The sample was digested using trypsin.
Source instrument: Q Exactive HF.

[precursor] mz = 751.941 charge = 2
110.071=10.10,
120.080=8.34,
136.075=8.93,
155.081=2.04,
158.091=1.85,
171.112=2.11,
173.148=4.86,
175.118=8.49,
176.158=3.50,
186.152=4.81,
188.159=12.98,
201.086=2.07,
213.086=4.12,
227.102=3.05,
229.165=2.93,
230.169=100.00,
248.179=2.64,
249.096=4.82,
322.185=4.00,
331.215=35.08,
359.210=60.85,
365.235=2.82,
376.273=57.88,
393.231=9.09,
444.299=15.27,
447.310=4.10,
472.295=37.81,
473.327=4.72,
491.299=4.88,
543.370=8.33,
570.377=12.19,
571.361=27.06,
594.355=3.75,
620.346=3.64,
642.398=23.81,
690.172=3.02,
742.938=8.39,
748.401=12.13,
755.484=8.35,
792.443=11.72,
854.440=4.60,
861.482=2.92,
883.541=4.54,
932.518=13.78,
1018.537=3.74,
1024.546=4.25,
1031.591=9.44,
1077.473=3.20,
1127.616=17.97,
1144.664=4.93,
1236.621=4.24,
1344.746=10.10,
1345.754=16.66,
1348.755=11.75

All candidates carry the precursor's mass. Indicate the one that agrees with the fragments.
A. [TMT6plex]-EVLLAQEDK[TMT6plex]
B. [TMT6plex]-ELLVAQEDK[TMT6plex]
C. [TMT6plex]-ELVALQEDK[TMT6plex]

It is C, [TMT6plex]-ELVALQEDK[TMT6plex].

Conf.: 0.99
Matched peaks:
  171.11 internal-VA
  230.17 tag ion
  331.22 a1
  359.21 b1
  376.27 y1
  444.30 a2
  472.30 b2
  491.30 y2
  543.37 a3
  571.36 b3
  620.35 y3
  642.40 b4
  742.94 prec-H2O²⁺
  748.40 y4
  755.48 b5
  861.48 y5
  883.54 b6
  932.52 y6
  1031.59 y7
  1127.62 b8
  1144.66 y8
Likely also present: [TMT6plex]-YLGTQPEPDAVGLDSGHIR (3+, m/z 752.06): y1 175.12, b5 792.44, y8 854.44, b7 1018.54, y10 1024.55, y12 1236.62